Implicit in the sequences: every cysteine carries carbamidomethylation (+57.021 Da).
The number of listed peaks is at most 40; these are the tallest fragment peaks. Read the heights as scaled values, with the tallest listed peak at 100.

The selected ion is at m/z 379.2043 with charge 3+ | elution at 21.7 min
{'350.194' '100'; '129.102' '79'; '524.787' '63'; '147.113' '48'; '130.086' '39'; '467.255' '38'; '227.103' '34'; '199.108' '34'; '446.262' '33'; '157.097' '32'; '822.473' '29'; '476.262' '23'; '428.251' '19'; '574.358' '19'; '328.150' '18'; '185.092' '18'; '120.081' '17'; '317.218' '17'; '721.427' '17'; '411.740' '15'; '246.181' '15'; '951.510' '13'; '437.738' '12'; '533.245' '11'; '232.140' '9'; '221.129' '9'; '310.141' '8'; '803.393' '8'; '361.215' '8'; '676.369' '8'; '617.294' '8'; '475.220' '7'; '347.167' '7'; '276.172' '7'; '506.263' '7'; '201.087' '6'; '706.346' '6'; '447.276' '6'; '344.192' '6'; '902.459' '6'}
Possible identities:
#1 SPETFKEAVK	99%
Modified residues: none
Precursor mass error: -0.9 ppm
Bond coverage: 9 of 9
Protein: Beta-1,3-galactosyl-O-glycosyl-glycoprotein beta-1,6-N-acetylglucosaminyltransferase 3 (GCNT3, O95395)
Residues: 168-177
Protein's organism: Homo sapiens
Neutral mass: 1134.591 Da
Residues the ladder does not order: none
Fragment matches:
- y(9)(3+), 350.194
- y(1)-18, 129.102
- y(9)(2+), 524.787
- y(1), 147.113
- y(1)-17, 130.086
- y(8)-18(2+), 467.255
- PE internal, 227.103
- PE-28 internal, 199.108
- y(4), 446.262
- a(2), 157.097
- y(7), 822.473
- y(8)(2+), 476.262
- y(4)-18, 428.251
- y(5), 574.358
- PET internal, 328.150
- b(2), 185.092
- imm(F), 120.081
- y(3), 317.218
- y(6), 721.427
- y(7)(2+), 411.740
- y(2), 246.181
- y(8), 951.510
- PET-18 internal, 310.141
- y(6)(2+), 361.215
- PETF internal, 475.220
- FK internal, 276.172
- ETFK internal, 506.263
- EA internal, 201.087

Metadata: This one is from Homo sapiens. The digest was prepared with trypsin. Fragmentation mode: HCD.